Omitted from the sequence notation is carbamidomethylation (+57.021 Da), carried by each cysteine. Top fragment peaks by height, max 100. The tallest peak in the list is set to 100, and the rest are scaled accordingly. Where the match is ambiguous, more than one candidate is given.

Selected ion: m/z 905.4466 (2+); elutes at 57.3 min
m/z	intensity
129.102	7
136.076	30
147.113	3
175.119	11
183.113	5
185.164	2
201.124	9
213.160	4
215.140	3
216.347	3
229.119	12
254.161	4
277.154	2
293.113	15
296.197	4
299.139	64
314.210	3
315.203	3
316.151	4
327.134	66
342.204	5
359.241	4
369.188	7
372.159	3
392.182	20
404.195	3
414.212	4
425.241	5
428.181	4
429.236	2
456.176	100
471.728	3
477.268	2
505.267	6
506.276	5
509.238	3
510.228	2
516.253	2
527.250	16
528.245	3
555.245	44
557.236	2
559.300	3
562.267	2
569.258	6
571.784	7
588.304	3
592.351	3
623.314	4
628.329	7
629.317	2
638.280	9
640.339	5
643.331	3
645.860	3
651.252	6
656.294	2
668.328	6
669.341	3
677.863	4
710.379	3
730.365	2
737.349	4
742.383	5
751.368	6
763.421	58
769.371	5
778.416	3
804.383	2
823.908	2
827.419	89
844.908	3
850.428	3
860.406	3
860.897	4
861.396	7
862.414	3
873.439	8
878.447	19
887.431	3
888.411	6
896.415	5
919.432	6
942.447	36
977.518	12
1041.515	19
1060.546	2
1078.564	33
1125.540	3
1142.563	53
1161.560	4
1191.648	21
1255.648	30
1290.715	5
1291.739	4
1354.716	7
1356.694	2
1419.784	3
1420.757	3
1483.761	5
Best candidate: YYEVITVDPSHM[Oxidation]AIR
Probability correct: 99%
Theoretical neutral mass: 1808.8767 Da
Mass error: +1.1 ppm
Bonds covered: 13 of 14
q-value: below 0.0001
Protein match: Ribosomal protein L15 (Esi_0005_0174, D8LNT0)
Taxon: Ectocarpus siliculosus
Order not fixed by the main ion series: A13-I14
Peaks accounted for:
immonium Y 136.076
y_1 175.119
internal TV-H2O 183.113
internal VI-CO 185.164
internal TV 201.124
internal VI 213.160
internal IT 215.140
internal EV 229.119
internal YE 293.113
internal VIT-H2O 296.197
a_2 299.139
internal VIT 314.210
internal TVD 316.151
b_2 327.134
internal EVI 342.204
y_3 359.241
internal YEV 392.182
y_7(2+) 414.212
a_3 428.181
internal ITVD 429.236
b_3 456.176
y_8(2+) 471.728
internal YEVI 505.267
y_4 506.276
a_4 527.250
b_4 555.245
y_10(2+) 571.784
y_11(2+) 628.329
a_5 640.339
y_5 643.331
y_12-CH4SO(2+) 645.860
b_5 668.328
y_12(2+) 677.863
y_13-CH4SO(2+) 710.379
y_6 730.365
y_13(2+) 742.383
b_6-H2O 751.368
y_7-CH4SO 763.421
b_6 769.371
y_14(2+) 823.908
y_7 827.419
b_7-H2O 850.428
y_8-CH4SO 878.447
y_8 942.447
y_9-CH4SO 977.518
y_9 1041.515
y_10-CH4SO 1078.564
y_10-NH3 1125.540
y_10 1142.563
y_11-CH4SO 1191.648
y_11 1255.648
y_12-CH4SO 1290.715
y_12 1354.716
y_13 1483.761

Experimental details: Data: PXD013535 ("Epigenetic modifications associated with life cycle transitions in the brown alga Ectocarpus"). The sample is from Ectocarpus siliculosus. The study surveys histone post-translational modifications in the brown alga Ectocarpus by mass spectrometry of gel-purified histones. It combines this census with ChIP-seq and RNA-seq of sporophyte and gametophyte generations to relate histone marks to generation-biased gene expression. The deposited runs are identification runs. Recorded for this sample: strain: Ec32; material: histones from isolated nuclei; extract: acid-extracted histones, SDS-PAGE gel band, protease digest. Digestion was done with trypsin. Fragmentation was carried out by HCD, with Q Exactive HF-X as the instrument.